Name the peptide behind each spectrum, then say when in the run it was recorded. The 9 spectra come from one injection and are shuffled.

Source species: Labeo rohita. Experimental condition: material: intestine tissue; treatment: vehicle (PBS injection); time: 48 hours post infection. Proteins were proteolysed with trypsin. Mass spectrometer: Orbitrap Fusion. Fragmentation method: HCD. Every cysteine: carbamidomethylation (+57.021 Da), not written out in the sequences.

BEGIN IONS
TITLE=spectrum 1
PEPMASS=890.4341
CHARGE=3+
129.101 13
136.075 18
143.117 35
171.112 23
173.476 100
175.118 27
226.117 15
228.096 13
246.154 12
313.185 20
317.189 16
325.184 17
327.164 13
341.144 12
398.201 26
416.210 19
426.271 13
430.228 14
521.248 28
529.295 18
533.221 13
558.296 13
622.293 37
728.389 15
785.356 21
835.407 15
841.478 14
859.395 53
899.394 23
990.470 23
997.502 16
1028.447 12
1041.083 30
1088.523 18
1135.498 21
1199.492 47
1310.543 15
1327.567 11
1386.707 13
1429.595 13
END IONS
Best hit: AVSSAIAQLLSEATQGNENYTGM(ox)AAR (prob. 99%)
Peak annotations: 175.118 is y1, 246.154 is y2, 317.189 is y3, 521.248 is y5, 622.293 is y6, 785.356 is y7, 899.394 is y8, 1028.447 is y9, 1199.492 is y11, 1327.567 is y12, 171.112 is b2, 416.210 is b5, 529.295 is b6, 728.389 is b8, 841.478 is b9, 558.296 is y6-CH4SO, 1135.498 is y11-CH4SO, 1310.543 is y12-NH3, 327.164 is b4-H2O, 398.201 is b5-H2O, 143.117 is a2, 313.185 is IAQ internal, 426.271 is IAQL internal, 136.075 is imm. Y
Elution time: 94.3 minutes

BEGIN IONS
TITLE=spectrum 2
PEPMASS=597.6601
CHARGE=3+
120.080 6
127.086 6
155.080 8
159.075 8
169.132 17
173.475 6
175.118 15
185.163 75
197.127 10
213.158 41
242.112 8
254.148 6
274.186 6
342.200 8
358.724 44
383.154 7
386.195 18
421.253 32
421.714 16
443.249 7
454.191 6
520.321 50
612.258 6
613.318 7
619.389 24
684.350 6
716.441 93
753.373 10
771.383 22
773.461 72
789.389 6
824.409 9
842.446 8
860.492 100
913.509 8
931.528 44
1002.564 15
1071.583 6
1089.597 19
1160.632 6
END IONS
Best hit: LVETSTASAASGPVVFVR (prob. 99%)
Peak annotations: 175.118 is y1, 274.186 is y2, 421.253 is y3, 520.321 is y4, 619.389 is y5, 716.441 is y6, 358.724 is y6++, 773.461 is y7, 860.492 is y8, 931.528 is y9, 1002.564 is y10, 1089.597 is y11, 1160.632 is y12, 213.158 is b2, 342.200 is b3, 443.249 is b4, 789.389 is b8, 1071.583 is y11-H2O, 613.318 is b6-H2O, 684.350 is b7-H2O, 771.383 is b8-H2O, 185.163 is a2, 127.086 is GP-CO internal, 155.080 is GP internal, 159.075 is AS internal, 169.132 is PV-CO internal, 197.127 is PV internal, 242.112 is SGP internal, 254.148 is GPV internal, 120.080 is imm. F
Elution time: 64.5 minutes

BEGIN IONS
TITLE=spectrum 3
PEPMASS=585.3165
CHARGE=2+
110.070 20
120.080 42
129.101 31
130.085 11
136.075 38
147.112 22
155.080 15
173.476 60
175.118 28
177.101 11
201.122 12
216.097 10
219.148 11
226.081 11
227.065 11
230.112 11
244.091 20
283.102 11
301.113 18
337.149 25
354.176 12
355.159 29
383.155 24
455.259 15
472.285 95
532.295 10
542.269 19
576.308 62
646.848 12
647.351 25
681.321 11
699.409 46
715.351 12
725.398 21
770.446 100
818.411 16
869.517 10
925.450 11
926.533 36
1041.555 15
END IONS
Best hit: QDGVANIPISR (prob. 99%)
Peak annotations: 175.118 is y1, 472.285 is y4, 699.409 is y6, 770.446 is y7, 869.517 is y8, 926.533 is y9, 1041.555 is y10, 244.091 is b2, 301.113 is b3, 455.259 is y4-NH3, 226.081 is b2-H2O, 227.065 is b2-NH3, 283.102 is b3-H2O, 383.155 is b4-NH3, 681.321 is b7-NH3, 216.097 is a2, 576.308 is precursor-H2O++, 201.122 is IS internal
Elution time: 49.4 minutes

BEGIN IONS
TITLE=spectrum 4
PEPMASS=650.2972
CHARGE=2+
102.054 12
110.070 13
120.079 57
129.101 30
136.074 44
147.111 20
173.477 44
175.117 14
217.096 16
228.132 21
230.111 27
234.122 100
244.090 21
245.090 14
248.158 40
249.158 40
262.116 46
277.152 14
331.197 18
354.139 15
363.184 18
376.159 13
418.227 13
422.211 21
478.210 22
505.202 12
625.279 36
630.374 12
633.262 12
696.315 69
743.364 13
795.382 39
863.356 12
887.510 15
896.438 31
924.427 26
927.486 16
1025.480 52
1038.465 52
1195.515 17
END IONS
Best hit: NFNEVAFDDTK (prob. 99%)
Peak annotations: 147.111 is y1, 248.158 is y2, 363.184 is y3, 478.210 is y4, 625.279 is y5, 696.315 is y6, 795.382 is y7, 924.427 is y8, 1038.465 is y9, 262.116 is b2, 376.159 is b3, 505.202 is b4, 129.101 is y1-H2O, 245.090 is b2-NH3, 234.122 is a2, 244.090 is NE internal, 102.054 is imm. E, 120.079 is imm. F
Elution time: 53.7 minutes

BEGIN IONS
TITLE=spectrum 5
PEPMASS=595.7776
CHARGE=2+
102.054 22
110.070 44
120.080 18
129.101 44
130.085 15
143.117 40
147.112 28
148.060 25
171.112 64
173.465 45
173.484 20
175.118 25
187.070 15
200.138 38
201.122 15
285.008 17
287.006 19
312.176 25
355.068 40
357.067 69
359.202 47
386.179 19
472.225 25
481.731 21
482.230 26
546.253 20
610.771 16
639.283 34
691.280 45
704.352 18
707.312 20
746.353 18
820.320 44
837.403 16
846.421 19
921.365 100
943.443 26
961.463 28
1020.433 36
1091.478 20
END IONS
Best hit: VAVTEGCDPSR (prob. 99%)
Peak annotations: 175.118 is y1, 359.202 is y3, 691.280 is y6, 820.320 is y7, 921.365 is y8, 1020.433 is y9, 1091.478 is y10, 171.112 is b2, 143.117 is a2, 102.054 is imm. E
Elution time: 29.0 minutes

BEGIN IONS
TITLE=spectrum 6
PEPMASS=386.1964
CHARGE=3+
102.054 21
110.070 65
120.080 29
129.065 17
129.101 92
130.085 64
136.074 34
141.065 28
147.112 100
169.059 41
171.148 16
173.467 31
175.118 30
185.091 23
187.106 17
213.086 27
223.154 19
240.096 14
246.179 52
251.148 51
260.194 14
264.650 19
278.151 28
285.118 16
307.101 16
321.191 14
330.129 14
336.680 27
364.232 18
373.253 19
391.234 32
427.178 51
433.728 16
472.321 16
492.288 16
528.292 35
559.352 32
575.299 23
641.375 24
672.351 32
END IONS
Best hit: EGSNGALHLMK (prob. 99%)
Peak annotations: 147.112 is y1, 278.151 is y2, 391.234 is y3, 528.292 is y4, 264.650 is y4++, 641.375 is y5, 321.191 is y5++, 129.101 is y1-H2O, 130.085 is y1-NH3, 433.728 is y8-NH3++, 169.059 is b2-H2O, 102.054 is a1, 364.232 is LHL internal, 110.070 is imm. H
Elution time: 33.3 minutes

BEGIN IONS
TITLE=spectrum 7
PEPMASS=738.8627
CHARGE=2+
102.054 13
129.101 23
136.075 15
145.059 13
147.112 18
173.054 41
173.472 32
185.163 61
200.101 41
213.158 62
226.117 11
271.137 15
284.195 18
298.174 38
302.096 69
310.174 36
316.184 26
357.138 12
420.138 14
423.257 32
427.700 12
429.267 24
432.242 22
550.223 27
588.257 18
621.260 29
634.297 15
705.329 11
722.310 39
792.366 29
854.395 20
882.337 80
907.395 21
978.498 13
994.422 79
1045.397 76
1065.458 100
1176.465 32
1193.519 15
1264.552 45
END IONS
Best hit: VLAQASDSASDGVEK (prob. 99%)
Peak annotations: 147.112 is y1, 432.242 is y4, 634.297 is y6, 705.329 is y7, 792.366 is y8, 907.395 is y9, 994.422 is y10, 1065.458 is y11, 1193.519 is y12, 1264.552 is y13, 213.158 is b2, 284.195 is b3, 129.101 is y1-H2O, 588.257 is y12-H2O++, 185.163 is a2, 271.137 is AQA internal, 102.054 is imm. E
Elution time: 33.3 minutes

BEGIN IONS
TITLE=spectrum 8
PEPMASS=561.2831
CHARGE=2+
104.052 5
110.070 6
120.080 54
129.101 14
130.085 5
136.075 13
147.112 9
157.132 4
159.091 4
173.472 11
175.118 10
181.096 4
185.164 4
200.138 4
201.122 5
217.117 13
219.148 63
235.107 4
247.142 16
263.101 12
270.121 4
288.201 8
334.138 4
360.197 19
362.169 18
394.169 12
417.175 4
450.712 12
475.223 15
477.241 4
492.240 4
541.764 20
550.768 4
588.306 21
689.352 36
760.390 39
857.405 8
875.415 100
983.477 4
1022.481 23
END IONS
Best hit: VFDATLDNAR (prob. 99%)
Peak annotations: 175.118 is y1, 360.197 is y3, 475.223 is y4, 588.306 is y5, 689.352 is y6, 760.390 is y7, 875.415 is y8, 1022.481 is y9, 247.142 is b2, 362.169 is b3, 857.405 is y8-H2O, 219.148 is a2, 235.107 is FD-CO internal, 263.101 is FD internal, 334.138 is FDA internal, 120.080 is imm. F
Elution time: 47.9 minutes

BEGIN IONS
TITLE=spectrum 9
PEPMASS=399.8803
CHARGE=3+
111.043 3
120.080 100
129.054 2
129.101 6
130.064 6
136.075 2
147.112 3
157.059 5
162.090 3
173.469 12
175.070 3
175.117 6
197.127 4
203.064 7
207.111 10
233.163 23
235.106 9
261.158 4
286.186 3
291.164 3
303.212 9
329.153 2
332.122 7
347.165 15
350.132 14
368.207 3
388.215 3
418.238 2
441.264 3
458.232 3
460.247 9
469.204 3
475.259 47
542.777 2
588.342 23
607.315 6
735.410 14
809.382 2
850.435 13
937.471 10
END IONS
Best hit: LFSDFLGDRK (prob. 99%)
Peak annotations: 147.112 is y1, 303.212 is y2, 418.238 is y3, 475.259 is y4, 588.342 is y5, 735.410 is y6, 368.207 is y6++, 850.435 is y7, 937.471 is y8, 261.158 is b2, 129.101 is y1-H2O, 286.186 is y2-NH3, 458.232 is y4-NH3, 233.163 is a2, 175.070 is SD-CO internal, 203.064 is SD internal, 207.111 is FS-CO internal, 235.106 is FS internal, 329.153 is GDR internal, 332.122 is FSD-H2O internal, 350.132 is FSD internal, 120.080 is imm. F
Elution time: 60.4 minutes